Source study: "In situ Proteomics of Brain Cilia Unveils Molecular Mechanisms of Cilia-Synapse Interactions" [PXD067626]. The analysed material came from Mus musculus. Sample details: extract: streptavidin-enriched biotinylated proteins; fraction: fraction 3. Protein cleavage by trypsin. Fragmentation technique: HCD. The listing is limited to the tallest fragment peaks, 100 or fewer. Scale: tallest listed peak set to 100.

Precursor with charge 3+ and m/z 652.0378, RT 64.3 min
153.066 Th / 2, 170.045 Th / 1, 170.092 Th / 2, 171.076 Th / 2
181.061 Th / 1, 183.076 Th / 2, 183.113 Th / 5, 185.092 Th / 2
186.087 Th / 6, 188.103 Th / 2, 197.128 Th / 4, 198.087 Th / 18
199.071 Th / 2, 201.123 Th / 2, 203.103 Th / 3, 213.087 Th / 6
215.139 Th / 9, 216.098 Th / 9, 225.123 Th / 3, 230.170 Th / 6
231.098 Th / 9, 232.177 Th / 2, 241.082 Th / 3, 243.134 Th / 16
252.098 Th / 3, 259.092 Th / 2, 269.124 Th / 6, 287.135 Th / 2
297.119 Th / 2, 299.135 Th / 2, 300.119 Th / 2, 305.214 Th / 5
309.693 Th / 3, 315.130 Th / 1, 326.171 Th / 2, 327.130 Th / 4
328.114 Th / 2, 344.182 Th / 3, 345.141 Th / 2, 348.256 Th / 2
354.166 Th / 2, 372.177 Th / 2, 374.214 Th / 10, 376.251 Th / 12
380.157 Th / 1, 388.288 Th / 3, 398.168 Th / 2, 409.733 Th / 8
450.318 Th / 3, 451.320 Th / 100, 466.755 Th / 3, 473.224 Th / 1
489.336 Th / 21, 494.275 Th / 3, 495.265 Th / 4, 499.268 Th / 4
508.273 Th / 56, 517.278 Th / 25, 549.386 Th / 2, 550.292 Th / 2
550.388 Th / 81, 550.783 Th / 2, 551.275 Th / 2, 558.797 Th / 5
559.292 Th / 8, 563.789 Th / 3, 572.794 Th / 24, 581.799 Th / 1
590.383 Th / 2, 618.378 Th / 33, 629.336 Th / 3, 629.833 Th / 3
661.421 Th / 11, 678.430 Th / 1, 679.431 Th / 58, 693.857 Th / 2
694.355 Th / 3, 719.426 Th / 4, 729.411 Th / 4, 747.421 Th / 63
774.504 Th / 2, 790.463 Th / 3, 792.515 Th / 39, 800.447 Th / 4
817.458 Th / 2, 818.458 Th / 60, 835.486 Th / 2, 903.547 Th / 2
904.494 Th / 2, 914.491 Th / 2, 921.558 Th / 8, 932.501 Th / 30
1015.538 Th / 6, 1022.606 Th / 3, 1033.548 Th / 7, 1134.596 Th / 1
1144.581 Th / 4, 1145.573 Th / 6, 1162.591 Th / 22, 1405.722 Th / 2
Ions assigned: 186.087 int AN, 188.103 int NT-CO, 198.087 int NT-H2O, 203.103 int TE-CO, 213.087 int TE-H2O, 215.139 int LE-CO, 216.098 int NT, 225.123 int LE-H2O, 231.098 int TE, 241.082 int EE-H2O, 243.134 int LE, 259.092 int EE, 269.124 int ANT-H2O, 287.135 int ANT, 297.119 int EAN-H2O, 305.214 intact tag, 315.130 int EAN, 326.171 int TEL-H2O, 327.130 int NTE-H2O, 344.182 int TEL, 345.141 int NTE, 348.256 a1, 354.166 int LEE-H2O, 372.177 int LEE, 376.251 b1, 451.320 y1, 473.224 int TELE, 489.336 b2, 550.388 y2, 590.383 a3, 618.378 b3, 661.421 y3-H2O, 679.431 y3, 719.426 a4, 729.411 b4-H2O, 747.421 b4, 774.504 y4-H2O, 790.463 a5, 792.515 y4, 800.447 b5-H2O, 818.458 b5, 903.547 y5-H2O, 914.491 b6-H2O, 921.558 y5, 932.501 b6, 1015.538 b7-H2O, 1022.606 y6, 1033.548 b7, 1134.596 a8, 1144.581 b8-H2O, 1145.573 b8-NH3, 1162.591 b8
Peptide call: [TMTpro]-ALEEANTELEVK[TMTpro]
Chance of being right: 99%
Modifications: a TMTpro tag on the N-terminus and a TMTpro tag on K12
Theoretical neutral mass: 1953.0916 Da
Mass error: +0.0 ppm
Intensity explained: 75%
Backbone bonds with an ion: 11 of 11
Measured neutral mass: 1953.092 Da
Order not fixed by the main ion series: none